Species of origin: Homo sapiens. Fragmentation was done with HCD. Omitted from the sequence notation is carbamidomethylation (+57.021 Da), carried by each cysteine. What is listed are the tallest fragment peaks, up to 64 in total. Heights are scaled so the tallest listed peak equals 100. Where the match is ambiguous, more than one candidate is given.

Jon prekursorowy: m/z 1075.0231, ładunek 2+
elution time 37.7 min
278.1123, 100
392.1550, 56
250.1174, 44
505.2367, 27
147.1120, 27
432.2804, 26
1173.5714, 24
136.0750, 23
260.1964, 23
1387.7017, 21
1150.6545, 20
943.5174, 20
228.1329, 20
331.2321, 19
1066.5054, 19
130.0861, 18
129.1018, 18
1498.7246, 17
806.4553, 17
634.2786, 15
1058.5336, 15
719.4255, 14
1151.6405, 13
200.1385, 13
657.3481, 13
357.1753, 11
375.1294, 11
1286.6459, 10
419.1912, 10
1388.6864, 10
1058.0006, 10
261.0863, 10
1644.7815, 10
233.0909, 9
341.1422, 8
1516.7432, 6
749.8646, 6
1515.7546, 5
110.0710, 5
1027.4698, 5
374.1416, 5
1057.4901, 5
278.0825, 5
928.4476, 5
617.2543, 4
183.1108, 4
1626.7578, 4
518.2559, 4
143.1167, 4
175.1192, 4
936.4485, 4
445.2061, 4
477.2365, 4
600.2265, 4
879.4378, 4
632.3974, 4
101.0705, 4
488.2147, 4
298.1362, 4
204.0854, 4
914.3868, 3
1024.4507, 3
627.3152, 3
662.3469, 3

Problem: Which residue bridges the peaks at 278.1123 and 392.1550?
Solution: Gap of 114.0427 observed, consistent with residue mass 114.0429 for asparagine (N).

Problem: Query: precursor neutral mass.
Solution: It is 2148.032 Da, since (m/z − 1.00728) × 2 gives that value.

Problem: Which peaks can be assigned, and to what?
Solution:
- imm Q, 101.07
- imm H, 110.07
- y1-H2O, 129.10
- y1-NH3, 130.09
- imm Y, 136.08
- y1, 147.11
- int NL-CO, 200.14
- int NL, 228.13
- a2, 250.12
- y2, 260.20
- b2-NH3, 261.09
- b2, 278.11
- y3, 331.23
- int NLE, 357.18
- b3-H2O, 374.14
- b3-NH3, 375.13
- b3, 392.16
- y4, 432.28
- b4-NH3, 488.21
- b4, 505.24
- b5-NH3, 617.25
- y6, 632.40
- b5, 634.28
- y7, 719.43
- y14-NH3 2+, 749.86
- y8, 806.46
- y16 2+, 879.44
- y9, 943.52
- y10, 1058.53
- prec-NH3 2+, 1066.51
- y11, 1173.57
- y12, 1286.65
- y13, 1387.70
- y14-NH3, 1498.72
- y14, 1515.75
- y15, 1644.78

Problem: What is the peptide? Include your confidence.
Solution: NYNLEQTLDDHSSSITAIK [99%]

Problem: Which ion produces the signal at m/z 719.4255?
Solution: At m/z 719.4255 the ion is y7, which denotes the last 7 residues (SSITAIK), charge 1+.

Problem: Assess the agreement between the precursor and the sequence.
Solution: The m/z should be 1075.0240 in theory, so the error is -0.9 ppm.